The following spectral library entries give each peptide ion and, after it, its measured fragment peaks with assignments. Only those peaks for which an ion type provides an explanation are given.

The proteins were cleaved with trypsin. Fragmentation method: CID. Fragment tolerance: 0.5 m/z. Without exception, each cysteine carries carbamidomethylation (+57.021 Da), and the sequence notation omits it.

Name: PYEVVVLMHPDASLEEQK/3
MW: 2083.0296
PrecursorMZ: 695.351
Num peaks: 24
233.15 82 a2+
261.18 77 b2+
390.23 139 b3+
489.30 105 b4+
508.88 88 y9++
534.95 59 b9++
568.28 43 y10-H2O++
699.63 27 y12++
749.14 332 y13++
798.64 535 y14++
800.52 58 b7+
804.40 71 y7+
847.98 283 y15++
903.79 115 y16-H2O++
912.74 999 y16++
919.38 50 y8+
931.52 41 b8+
994.25 360 y17++
1016.51 352 y9+
1017.52 138 y9+ iso1
1068.63 26 b9+
1153.60 76 y10+
1154.54 34 y10+ iso1
1284.57 28 y11+
Confidence: 99%

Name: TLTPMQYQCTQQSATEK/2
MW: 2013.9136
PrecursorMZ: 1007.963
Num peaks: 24
377.31 14 y3+
448.29 13 y4+
535.28 47 y5+
646.34 19 y6-NH3+
663.35 33 y6+
736.48 36 y12++
774.42 12 y7-NH3+
791.46 39 y7+
801.87 21 y13++
817.28 24 b7-H2O+
850.58 999 y14++
1052.49 111 y9+
1053.55 31 y9+ iso1
1163.52 32 y10-NH3+
1180.51 82 y10+
1181.57 30 y10+ iso1
1343.61 132 y11+
1344.65 82 y11+ iso1
1454.64 19 y12-NH3+
1471.67 63 y12+
1472.73 25 y12+ iso1
1480.73 15 b12+
1699.83 50 y14+
1700.96 33 y14+ iso1
Confidence: 99%

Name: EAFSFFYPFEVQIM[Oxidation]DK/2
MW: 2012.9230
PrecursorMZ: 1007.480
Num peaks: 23
409.10 22 y3+
417.18 27 b4-H2O+
522.19 24 y4+
564.21 88 b5-H2O+
582.15 27 b5+
650.29 50 y5+
711.30 98 b6-H2O+
729.33 54 b6+
749.39 41 y6+
864.35 44 a7+
874.29 143 b7-H2O+
878.55 34 y7+
1122.55 999 y9+
1123.56 440 y9+ iso1
1285.58 419 y10+
1286.62 240 y10+ iso1
1364.55 38 b11+
1432.69 194 y11+
1433.67 132 y11+ iso1
1579.79 34 y12+
1580.69 29 y12+ iso1
1666.85 34 y13+
1667.76 26 y13+ iso1
Confidence: 90%

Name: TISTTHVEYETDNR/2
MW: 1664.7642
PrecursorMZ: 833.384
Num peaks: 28
272.21 69 y2-NH3+
289.26 285 y2+
505.31 188 y4+
613.47 59 a6+
623.38 256 b6-H2O+
632.47 150 y10++
634.40 190 y5+
641.38 152 b6+
682.87 108 y11++
740.45 287 b7+
741.46 66 b7+ iso1
869.62 145 b8+
908.39 138 y7-H2O+
909.56 82 y7-H2O+ iso1
926.42 999 y7+
927.43 271 y7+ iso1
1025.50 782 y8+
1026.54 222 y8+ iso1
1032.56 116 b9+
1161.59 121 b10+
1162.57 582 y9+
1163.60 293 y9+ iso1
1263.63 168 y10+
1264.64 80 y10+ iso1
1377.64 341 b12+
1378.66 205 b12+ iso1
1451.68 132 y12+
1452.80 82 y12+ iso1
Confidence: 99%